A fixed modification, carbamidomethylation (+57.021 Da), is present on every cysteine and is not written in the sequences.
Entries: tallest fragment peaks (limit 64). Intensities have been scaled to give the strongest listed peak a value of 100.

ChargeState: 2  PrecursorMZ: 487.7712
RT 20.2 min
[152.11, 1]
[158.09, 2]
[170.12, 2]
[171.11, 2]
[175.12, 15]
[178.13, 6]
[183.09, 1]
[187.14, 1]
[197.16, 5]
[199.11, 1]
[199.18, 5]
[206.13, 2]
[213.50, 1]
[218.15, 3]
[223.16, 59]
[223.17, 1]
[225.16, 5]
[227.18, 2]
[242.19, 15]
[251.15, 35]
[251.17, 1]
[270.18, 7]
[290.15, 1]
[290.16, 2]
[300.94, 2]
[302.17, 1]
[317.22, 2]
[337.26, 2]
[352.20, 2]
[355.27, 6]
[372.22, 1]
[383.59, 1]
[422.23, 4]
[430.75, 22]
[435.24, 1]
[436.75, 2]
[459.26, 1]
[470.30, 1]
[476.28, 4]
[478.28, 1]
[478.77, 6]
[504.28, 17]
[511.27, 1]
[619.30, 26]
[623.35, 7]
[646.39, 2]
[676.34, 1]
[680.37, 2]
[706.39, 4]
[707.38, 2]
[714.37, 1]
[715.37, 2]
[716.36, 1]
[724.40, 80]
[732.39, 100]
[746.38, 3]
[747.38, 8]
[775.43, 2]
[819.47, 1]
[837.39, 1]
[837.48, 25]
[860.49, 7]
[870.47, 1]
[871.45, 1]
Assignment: HITFSK(hib)R
Certainty: good
Theoretical neutral mass: 973.5345 Da
Precursor mass error: -6.8 ppm
Bonds covered: 5 of 6
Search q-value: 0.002
Observed mass: 973.528 Da
Stretches of unproven order: S5-K6
Peak identities:
- y1, 175.12
- y3, 476.28
- y4, 623.35
- y5, 724.40
- y6, 837.48
- b2, 251.15
- b3, 352.20
- y1-NH3, 158.09
- y2-NH3, 372.22
- y3-NH3, 459.26
- y5-H2O, 706.39
- y5-NH3, 707.38
- y6-H2O, 819.47
- a2, 223.16
- prec-H2O²⁺, 478.77
- SK(hib) internal, 302.17

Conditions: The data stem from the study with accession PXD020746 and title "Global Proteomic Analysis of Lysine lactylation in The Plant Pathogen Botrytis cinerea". Digestion was done with trypsin. Fragmentation: HCD; instrument: Q Exactive HF.